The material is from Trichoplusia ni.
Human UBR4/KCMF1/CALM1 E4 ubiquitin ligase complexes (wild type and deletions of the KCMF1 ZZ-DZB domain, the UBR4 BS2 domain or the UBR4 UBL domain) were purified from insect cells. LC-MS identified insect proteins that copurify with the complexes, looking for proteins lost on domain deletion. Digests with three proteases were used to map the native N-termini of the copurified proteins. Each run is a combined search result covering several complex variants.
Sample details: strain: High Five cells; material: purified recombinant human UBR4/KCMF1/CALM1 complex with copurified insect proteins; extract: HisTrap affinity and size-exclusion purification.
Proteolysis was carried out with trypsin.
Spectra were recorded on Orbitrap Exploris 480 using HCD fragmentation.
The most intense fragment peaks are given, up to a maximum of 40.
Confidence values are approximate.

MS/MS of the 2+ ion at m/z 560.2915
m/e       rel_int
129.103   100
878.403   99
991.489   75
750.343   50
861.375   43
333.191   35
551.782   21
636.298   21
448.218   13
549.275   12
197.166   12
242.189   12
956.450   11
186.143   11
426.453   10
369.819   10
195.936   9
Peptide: KLQNSTDASR
Conf.: near certain
Close rivals: n/a
Modifications: none | Mass error: +0.4 ppm | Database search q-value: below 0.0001
Ion assignments: y8 878.403, y9 991.489, y7 750.343, y8-NH3 861.375, y3 333.191, p-NH3++ 551.782, y6 636.298, y4 448.218, b2 242.189